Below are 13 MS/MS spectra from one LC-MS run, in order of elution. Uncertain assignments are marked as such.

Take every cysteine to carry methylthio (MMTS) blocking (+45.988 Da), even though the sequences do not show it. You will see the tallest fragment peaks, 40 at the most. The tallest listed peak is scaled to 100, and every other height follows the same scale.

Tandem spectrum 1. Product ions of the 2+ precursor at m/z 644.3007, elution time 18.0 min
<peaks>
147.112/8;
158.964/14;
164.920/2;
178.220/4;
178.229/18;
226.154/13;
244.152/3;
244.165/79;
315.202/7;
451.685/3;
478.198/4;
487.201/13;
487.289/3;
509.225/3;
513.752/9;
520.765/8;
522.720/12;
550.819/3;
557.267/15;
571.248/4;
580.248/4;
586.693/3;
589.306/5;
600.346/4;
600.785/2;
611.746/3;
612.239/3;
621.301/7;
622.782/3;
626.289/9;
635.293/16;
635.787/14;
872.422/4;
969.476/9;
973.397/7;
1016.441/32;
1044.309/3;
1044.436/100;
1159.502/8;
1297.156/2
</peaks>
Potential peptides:
* SSSGPPHETAAPK with a sodium ion in place of a proton (+21.982 Da); the site is not settled - 90%
Precursor neutral mass: 1286.587 Da
Interpreted peaks:
b11	1044.436
y2	244.165
a11	1016.441
parent-H2O++	635.293
y11++	557.267
parent-NH3++	635.787
b10++	487.201
y2-H2O	226.154
b11++	522.720
y10++	513.752
y9	969.476
y1	147.112
b10	973.397
y3	315.202
y8	872.422
b12++	571.248
b10-H2O++	478.198
b9++	451.685
y5	487.289
y12++	600.785

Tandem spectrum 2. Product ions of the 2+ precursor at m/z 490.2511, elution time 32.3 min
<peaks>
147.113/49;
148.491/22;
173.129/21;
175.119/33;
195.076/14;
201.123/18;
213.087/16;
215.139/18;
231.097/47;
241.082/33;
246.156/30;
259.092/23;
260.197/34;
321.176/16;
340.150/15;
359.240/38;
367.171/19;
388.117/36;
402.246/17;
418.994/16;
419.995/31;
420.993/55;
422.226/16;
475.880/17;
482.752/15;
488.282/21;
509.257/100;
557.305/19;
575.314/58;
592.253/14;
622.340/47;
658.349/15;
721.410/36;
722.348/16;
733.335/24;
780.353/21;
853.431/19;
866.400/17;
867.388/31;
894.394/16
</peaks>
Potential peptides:
* Q[Deamidated]EVISTSSK - 98%
Share of listed intensity explained: 35%; Precursor neutral mass: 978.488 Da; Order taken from the database: Q1-E2
Interpreted peaks:
y5	509.257
y1	147.113
a2	231.097
y6	622.340
y7	721.410
b2-H2O	241.082
b2	259.092
y4	422.226
y3	321.176
b3-H2O	340.150

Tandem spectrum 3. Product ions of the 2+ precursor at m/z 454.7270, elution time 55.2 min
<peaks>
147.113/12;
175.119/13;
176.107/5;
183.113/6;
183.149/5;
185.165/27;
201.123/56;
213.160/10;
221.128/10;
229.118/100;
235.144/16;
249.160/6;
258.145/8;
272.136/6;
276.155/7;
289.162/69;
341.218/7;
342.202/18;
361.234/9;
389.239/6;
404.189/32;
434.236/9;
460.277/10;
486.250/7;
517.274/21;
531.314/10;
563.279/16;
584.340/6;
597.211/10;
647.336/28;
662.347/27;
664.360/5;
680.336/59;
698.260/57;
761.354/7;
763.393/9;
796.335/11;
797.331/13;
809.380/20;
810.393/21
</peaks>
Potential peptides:
* VEYLN[Deamidated]NR - 99%
Share of listed intensity explained: 49%; Precursor neutral mass: 907.439 Da; Order taken from the database: none
Interpreted peaks:
b2	229.118
y2	289.162
y5	680.336
a2	201.123
y3	404.189
y4	517.274
y6	809.380
y1	175.119
y2-NH3	272.136

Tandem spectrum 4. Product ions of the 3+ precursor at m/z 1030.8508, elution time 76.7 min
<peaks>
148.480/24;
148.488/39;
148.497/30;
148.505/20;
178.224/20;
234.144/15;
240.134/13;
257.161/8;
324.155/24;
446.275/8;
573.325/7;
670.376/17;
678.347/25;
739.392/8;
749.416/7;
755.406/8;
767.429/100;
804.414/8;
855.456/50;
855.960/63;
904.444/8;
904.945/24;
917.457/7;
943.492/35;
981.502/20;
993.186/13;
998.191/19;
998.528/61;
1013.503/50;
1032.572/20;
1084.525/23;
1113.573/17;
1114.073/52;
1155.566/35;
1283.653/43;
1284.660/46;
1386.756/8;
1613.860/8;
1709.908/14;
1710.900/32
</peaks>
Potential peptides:
* KQQQLEEEAAKPPEPEKPVS[Phospho]PPPIESK - 95%
Share of listed intensity explained: 62%; Precursor neutral mass: 3089.531 Da; Order taken from the database: K1-Q2, Q3-E6, E7-A9, E14-S20, P23-E25, S26-K27
Interpreted peaks:
y7	767.429
y16-H3PO4++ 13C	855.960
parent-H3PO4+++ 13C	998.528
y16-H3PO4++	855.456
b11 13C	1284.660
b11	1283.653
b10	1155.566
int PPEPEK	678.347
int PPE	324.155
b9	1084.525
y10-H3PO4	1032.572
parent-H3PO4+++	998.191
y6	670.376
b20-H3PO4++	1113.573
y2	234.144
y16-H3PO4	1709.908
b2-NH3	240.134
y13-H3PO4	1386.756
b2	257.161
b6	755.406
y16++	904.444
b13++	739.392
y5	573.325
y7-H2O	749.416

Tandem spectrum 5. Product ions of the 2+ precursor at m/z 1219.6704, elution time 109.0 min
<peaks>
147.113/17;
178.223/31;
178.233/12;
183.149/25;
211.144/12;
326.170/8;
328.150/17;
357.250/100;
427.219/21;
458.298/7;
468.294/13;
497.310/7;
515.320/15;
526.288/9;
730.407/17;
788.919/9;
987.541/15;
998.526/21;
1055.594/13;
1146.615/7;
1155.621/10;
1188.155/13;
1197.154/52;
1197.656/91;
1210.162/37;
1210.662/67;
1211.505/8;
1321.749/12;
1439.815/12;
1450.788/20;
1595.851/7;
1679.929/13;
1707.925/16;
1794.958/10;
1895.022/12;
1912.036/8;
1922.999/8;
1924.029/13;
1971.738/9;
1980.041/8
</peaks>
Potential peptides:
* TPEVVQSTRPIIEGSISQGTPIK picked at isotope +1 - 99%
Share of listed intensity explained: 68%; Precursor neutral mass: 2437.326 Da (M+1 peak); Order taken from the database: T1-E3, Q6-R9, P10-I12, G14-I16, P21-I22
Interpreted peaks:
y3	357.250
parent-NH3++	1210.662
parent-H2O++	1210.162
int PI-CO	183.149
b9	998.526
b4	427.219
b13	1450.788
y7	730.407
b3	328.150
y1	147.113
b16	1707.925
y10	987.541
y5	515.320
y16-NH3	1679.929
y20++	1055.594
int TRPI	468.294
y14	1439.815
int PI	211.144
y18-NH3	1895.022
b12	1321.749
b17	1794.958
b5	526.288
b15-H2O++	788.919
b19	1980.041
int PEV	326.170
y18	1912.036
y5-H2O	497.310
y4	458.298

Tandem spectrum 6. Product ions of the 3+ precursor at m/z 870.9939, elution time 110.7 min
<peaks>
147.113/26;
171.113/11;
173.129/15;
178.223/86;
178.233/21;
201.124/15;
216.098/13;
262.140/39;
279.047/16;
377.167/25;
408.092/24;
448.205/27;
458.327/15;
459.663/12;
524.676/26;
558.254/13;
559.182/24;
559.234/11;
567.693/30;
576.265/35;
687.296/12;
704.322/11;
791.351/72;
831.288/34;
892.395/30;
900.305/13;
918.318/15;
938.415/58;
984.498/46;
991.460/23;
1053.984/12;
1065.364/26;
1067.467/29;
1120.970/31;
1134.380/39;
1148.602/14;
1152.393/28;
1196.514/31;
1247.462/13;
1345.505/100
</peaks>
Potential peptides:
* STCHNQNSM[Oxidation]SICEEFSQQADDK picked at isotope +1 - 99%
Share of listed intensity explained: 72%; Precursor neutral mass: 2609.960 Da (M+1 peak); Order taken from the database: S1-N7
Interpreted peaks:
y11	1345.505
y7	791.351
y8	938.415
b10-H2O	1134.380
y2	262.140
y5	576.265
b7	831.288
y10	1196.514
b10-H2O++	567.693
y9	1067.467
b10	1152.393
y4	448.205
b9	1065.364
b9-NH3++	524.676
y1	147.113
y3	377.167
int CEE	408.092
int CE	279.047
b8	918.318
int SI-CO	173.129
int SI	201.124
y5-H2O	558.254
b11-H2O	1247.462
b8-H2O	900.305
int SQ	216.098
y6-NH3	687.296
b8++	459.663
y5-NH3	559.234
y6	704.322

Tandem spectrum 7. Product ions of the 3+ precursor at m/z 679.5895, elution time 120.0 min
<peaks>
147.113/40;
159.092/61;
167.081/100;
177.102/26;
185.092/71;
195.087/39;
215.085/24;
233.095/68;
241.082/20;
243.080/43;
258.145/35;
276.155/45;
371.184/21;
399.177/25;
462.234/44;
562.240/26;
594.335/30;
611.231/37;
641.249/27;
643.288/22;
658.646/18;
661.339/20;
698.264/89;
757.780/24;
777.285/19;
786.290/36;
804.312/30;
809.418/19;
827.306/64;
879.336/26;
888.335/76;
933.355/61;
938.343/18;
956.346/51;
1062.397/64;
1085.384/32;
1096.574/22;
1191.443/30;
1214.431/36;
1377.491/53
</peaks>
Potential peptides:
* EMGFGHYEEEESCWEK picked at isotope +1 - 99%
Share of listed intensity explained: 74%; Precursor neutral mass: 2035.747 Da (M+1 peak); Order taken from the database: E1-M2, G3-F4
Interpreted peaks:
y5	698.264
y14++	888.335
a2	233.095
y6	827.306
b9-H2O	1062.397
b8-H2O	933.355
immonium W	159.092
y10	1377.491
y7	956.346
y2	276.155
y3	462.234
b2-H2O	243.080
y1	147.113
int GH	195.087
y4	611.231
y9	1214.431
y12++	786.290
y2-H2O	258.145
y8	1085.384
b7-H2O	804.312
b10-H2O	1191.443
b6-H2O	641.249
y14-H2O++	879.336
int GFGH	399.177
y11++	757.780
y12-H2O++	777.285
y7-H2O	938.343

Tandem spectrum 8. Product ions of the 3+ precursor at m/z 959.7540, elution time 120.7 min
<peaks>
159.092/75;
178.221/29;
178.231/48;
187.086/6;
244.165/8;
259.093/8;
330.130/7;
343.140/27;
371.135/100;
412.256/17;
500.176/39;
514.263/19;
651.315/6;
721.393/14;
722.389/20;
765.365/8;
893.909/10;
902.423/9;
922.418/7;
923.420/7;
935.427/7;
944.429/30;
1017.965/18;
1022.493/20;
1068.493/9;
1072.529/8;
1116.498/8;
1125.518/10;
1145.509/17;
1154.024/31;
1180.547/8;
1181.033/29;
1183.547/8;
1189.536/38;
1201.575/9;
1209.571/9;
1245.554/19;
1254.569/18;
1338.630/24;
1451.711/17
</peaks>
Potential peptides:
* SN[Ammonia-loss]WEAGNTFTCSVLHEGLHNHHTEK - 70%
* none of these - 30%
Precursor neutral mass: 2876.240 Da
Interpreted peaks:
b3	371.135
immonium W	159.092
b4	500.176
y21++	1189.536
y20++	1154.024
y16++	944.429
y21-NH3++	1181.033
a3	343.140
y11	1338.630
y4	514.263
y22-NH3++	1245.554
y17++	1017.965
y12	1451.711
y20-NH3++	1145.509
y15++	893.909
y19++	1125.518
y7	902.423
y10	1201.575
y18++	1068.493
y19-H2O++	1116.498
y9	1072.529
y21-H2O++	1180.547
y6	765.365
y10-H2O	1183.547
y16-H2O++	935.427
y5	651.315

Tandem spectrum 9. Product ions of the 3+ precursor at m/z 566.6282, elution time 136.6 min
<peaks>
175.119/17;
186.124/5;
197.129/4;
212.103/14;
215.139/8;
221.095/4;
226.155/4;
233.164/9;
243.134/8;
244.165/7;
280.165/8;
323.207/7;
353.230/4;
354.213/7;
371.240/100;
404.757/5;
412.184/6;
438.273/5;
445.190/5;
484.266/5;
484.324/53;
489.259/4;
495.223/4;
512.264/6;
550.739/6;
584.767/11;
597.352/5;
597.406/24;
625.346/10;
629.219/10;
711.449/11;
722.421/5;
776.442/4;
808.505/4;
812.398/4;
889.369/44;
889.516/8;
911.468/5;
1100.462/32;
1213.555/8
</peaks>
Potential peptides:
* FINHLCDPNIIPVR picked at isotope +1 - 99%
Share of listed intensity explained: 78%; Precursor neutral mass: 1696.863 Da (M+1 peak); Order taken from the database: F1-H4, C6-D7, P12-V13
Interpreted peaks:
y3	371.240
y4	484.324
b7	889.369
b9	1100.462
y5	597.406
y1	175.119
int PN	212.103
y6	711.449
b5	625.346
a2	233.164
b10	1213.555
y3-NH3	354.213
b9++	550.739
b4	512.264
b7++	445.190
y7++	404.757
a5	597.352
y3++	186.124
a4	484.266
int PNII	438.273
y3-H2O	353.230
int PV	197.129
y7	808.505

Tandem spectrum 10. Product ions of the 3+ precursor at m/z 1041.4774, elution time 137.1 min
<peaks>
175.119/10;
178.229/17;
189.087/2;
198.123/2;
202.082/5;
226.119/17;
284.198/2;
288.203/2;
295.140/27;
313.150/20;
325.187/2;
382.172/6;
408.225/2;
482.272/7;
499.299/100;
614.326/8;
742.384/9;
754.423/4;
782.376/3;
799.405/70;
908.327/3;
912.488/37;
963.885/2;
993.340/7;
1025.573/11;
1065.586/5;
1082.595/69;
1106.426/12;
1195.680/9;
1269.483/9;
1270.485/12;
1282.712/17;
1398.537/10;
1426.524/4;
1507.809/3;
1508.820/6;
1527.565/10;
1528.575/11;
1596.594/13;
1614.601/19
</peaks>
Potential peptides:
* TSNSTESCHLYEESPQSIGLLGQDPNLR picked at isotope +1 - 99%
Share of listed intensity explained: 92%; Precursor neutral mass: 3121.410 Da (M+1 peak); Order taken from the database: T1-S2, N3-H9, P15-Q16, P25-N26
Interpreted peaks:
y4	499.299
y7	799.405
y10	1082.595
y8	912.488
int SPQ-H2O	295.140
int SPQ	313.150
b14	1614.601
int PQ	226.119
y12	1282.712
b14-H2O	1596.594
b10	1106.426
b11 13C	1270.485
b13 13C	1528.575
y9	1025.573
y1	175.119
b13	1527.565
b12	1398.537
y11	1195.680
b11	1269.483
y6	742.384
y5	614.326
b9	993.340
y4-NH3	482.272
int SN	202.082
y7-NH3	782.376
b2	189.087
int PQ-CO	198.123
b17++	963.885
int IGL	284.198
int PNL	325.187
y2	288.203

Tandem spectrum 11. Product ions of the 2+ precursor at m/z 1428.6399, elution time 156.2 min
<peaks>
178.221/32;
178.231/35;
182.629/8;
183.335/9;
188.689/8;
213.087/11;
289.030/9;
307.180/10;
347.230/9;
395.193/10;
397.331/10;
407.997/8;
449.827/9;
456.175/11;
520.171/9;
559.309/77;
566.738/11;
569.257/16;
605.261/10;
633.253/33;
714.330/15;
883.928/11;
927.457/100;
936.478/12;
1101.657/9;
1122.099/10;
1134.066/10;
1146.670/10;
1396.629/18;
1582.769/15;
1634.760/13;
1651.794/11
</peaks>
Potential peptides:
* AGDM[Oxidation]ELKPFSGEDYTCITFQPDLSK picked at isotope +2 - 60%
* none of these - 40%
Precursor neutral mass: 2855.265 Da (M+2 peak)
Interpreted peaks:
y5	559.309
b6	633.253
b6-CH4SO	569.257
b5-CH4SO	456.175
a6	605.261
y3	347.230
b5	520.171

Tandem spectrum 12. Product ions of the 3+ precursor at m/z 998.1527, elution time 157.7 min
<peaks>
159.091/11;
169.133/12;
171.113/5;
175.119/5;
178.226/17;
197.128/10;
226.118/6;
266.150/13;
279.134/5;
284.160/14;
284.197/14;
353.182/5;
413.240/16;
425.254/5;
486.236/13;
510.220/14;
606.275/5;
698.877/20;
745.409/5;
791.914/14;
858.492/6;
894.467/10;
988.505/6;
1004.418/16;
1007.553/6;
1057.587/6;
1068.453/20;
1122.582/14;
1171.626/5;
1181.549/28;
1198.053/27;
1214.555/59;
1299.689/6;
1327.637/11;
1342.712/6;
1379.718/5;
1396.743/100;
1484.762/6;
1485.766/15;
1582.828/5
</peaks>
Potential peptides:
* ISPVSLPQCATGEVVHIPIGPEDDTENK picked at isotope +1 - 60%
* none of these - 40%
Precursor neutral mass: 2991.436 Da (M+1 peak)
Interpreted peaks:
y11	1214.555
y22++	1198.053
y9	1004.418
int SPV	284.160
int SPV-H2O	266.150
y12	1327.637
y5	606.275

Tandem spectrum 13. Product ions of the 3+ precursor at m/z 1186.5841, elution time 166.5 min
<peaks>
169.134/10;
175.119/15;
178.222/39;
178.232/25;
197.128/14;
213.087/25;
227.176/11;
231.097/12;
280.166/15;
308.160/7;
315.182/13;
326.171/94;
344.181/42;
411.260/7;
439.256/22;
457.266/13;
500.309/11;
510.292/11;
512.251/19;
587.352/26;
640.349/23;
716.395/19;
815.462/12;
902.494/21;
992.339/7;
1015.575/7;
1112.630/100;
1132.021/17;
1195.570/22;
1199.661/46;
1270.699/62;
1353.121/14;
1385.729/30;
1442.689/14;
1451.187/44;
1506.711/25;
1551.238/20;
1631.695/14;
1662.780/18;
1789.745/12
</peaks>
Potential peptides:
* ETLLAQPVEWKPSGTEQCQDASPLSVEGELLR picked at isotope +1 - 98%
Share of listed intensity explained: 82%; Precursor neutral mass: 3556.730 Da (M+1 peak); Order taken from the database: E1-T2, A5-Q6, P7-V8, E9-W10, K11-Q17, C18-Q19, G28-L31
Interpreted peaks:
y10	1112.630
b3-H2O	326.171
y12	1270.699
y11	1199.661
y26++	1451.187
b3	344.181
y13	1385.729
y5	587.352
b2-H2O	213.087
y27-NH3++	1506.711
int PVEWK	640.349
y22++	1195.570
b4-H2O	439.256
y8	902.494
int PVEW	512.251
y6	716.395
y15	1662.780
y1	175.119
y26-NH3++	1442.689
y24++	1353.121
int PV	197.128
b4	457.266
int WK	315.182
y7	815.462
b2	231.097
b5-H2O	510.292
int LL	227.176
int PV-CO	169.134
y9	1015.575

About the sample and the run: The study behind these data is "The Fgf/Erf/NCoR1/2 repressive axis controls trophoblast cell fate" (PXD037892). Sample origin: Mus musculus. Conditions of this sample: strain: TSGFP trophoblast stem cell line; material: trophoblast stem cells; genotype: Tbl1x-3xFlag overexpression; treatment: PD0325901; dose: 3 µM; extract: anti-FLAG co-immunoprecipitation of nuclear extract, on-bead digest; method: Orbitrap Fusion Lumos. Cleaved with trypsin. These are HCD spectra.